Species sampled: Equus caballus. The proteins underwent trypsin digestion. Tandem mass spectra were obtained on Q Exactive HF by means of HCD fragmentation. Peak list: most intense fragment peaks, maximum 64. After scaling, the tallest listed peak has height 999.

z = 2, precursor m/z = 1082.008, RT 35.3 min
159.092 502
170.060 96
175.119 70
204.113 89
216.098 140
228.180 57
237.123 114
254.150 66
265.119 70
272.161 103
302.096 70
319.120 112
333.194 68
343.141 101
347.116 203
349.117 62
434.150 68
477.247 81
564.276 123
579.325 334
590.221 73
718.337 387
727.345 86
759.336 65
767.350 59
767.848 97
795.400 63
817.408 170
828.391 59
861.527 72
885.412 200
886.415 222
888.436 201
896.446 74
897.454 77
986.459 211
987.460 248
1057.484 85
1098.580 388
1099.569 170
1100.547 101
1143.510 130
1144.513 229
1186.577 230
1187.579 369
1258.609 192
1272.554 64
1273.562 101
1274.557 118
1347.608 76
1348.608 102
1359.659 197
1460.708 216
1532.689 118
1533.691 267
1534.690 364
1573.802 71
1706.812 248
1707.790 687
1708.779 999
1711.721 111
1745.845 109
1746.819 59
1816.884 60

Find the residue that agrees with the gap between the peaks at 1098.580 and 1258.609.
It works out to 160.029, which fits cysteine (C) with carbamidomethylation (residue mass 160.031).

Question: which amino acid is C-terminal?
Lysine, written K.

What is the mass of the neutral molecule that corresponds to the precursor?
From (m/z − 1.00728) × 2 we get 2162.001 Da.

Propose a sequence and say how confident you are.
1) NTMAGDLTTC[Carbamidomethyl]PLAVGEQQEK: almost certain, 99%

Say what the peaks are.
  1098.580 y10
  718.337 y6
  1460.708 y13
  888.436 y8
  1359.659 y12
  1258.609 y11
  817.408 y7
  216.098 b2
  1745.845 y16
  590.221 b6
  1573.802 y14
  1816.884 y17

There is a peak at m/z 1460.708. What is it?
m/z 1460.708 corresponds to y13, i.e. the last 13 residues (TTCPLAVGEQQEK), charge 1+.

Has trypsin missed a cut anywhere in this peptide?
Missed cleavages: none.

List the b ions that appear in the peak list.
b2 and b6.